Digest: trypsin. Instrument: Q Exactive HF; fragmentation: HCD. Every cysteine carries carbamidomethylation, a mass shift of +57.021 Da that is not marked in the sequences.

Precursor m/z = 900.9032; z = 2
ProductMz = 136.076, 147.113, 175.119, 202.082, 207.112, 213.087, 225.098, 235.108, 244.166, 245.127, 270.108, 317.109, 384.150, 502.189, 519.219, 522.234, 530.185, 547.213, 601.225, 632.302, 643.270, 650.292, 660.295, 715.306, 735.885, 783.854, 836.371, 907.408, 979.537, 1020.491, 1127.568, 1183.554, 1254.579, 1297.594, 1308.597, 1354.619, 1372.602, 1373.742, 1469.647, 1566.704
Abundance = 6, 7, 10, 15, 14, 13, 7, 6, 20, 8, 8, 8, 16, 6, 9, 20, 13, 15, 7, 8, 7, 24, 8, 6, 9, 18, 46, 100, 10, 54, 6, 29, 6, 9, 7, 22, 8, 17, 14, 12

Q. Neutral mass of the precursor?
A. Neutral mass: 1799.792 Da; formula: (m/z − 1.00728) × 2.

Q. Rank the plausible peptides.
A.
  FSPDGNYIAWQSMER | secure, 99%

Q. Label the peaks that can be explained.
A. [(907.408, "y7"), (1020.491, "y8"), (836.371, "y6"), (1183.554, "y9"), (650.292, "y5"), (1354.619, "y11"), (522.234, "y4"), (783.854, "y13²⁺"), (384.150, "internal PDGN"), (547.213, "internal PDGNY"), (207.112, "a2"), (1469.647, "y12"), (213.087, "internal PD"), (1566.704, "y13"), (175.119, "y1"), (1297.594, "y10"), (660.295, "internal PDGNYI"), (270.108, "internal PDG"), (601.225, "b6-NH3"), (136.076, "Imm-Y"), (235.108, "b2")]

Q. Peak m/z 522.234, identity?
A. The peak at m/z 522.234 is the ion y4, which here means the last 4 residues (SMER), charge 1+.